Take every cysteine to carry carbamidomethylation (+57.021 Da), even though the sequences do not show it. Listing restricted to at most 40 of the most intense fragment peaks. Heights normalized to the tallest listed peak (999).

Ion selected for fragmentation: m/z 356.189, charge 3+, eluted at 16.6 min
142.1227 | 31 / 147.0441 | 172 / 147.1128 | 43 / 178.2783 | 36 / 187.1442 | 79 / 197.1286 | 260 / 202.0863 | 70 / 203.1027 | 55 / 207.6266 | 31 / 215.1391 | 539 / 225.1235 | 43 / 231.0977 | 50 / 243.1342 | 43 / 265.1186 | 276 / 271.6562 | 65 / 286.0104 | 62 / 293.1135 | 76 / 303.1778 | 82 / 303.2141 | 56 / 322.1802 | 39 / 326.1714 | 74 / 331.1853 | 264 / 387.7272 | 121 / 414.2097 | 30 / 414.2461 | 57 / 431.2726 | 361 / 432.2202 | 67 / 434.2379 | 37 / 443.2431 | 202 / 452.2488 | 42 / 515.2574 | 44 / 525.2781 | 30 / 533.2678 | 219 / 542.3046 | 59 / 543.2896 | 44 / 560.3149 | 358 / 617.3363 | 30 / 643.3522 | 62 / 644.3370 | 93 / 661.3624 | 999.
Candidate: YEITEQRK - secure, 99%
Modified residues: none | Chemical formula: C46H75N13O16 | Calculated mass: 1065.5455 Da | Bonds covered: 7 of 7 | Observed mass: 1065.545 Da
Assignments: 147.1128 [y1] | 303.2141 [y2] | 431.2726 [y3] | 560.3149 [y4] | 661.3624 [y5] | 331.1853 [y5 2+] | 387.7272 [y6 2+] | 452.2488 [y7 2+] | 293.1135 [b2] | 414.2461 [y3-NH3] | 207.6266 [y3-NH3 2+] | 542.3046 [y4-H2O] | 543.2896 [y4-NH3] | 271.6562 [y4-H2O 2+] | 643.3522 [y5-H2O] | 644.3370 [y5-NH3] | 322.1802 [y5-H2O 2+] | 443.2431 [y7-H2O 2+] | 265.1186 [a2] | 187.1442 [internal IT-CO] | 197.1286 [internal IT-H2O] | 203.1027 [internal TE-CO] | 215.1391 [internal IT] | 225.1235 [internal EI-H2O] | 231.0977 [internal TE] | 243.1342 [internal EI] | 414.2097 [internal EQR] | 515.2574 [internal TEQR]

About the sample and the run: Organisms in this study: Homo sapiens and Mus musculus. The enzyme used for digestion was trypsin. Fragmentation by HCD; spectra measured on Orbitrap Fusion Lumos.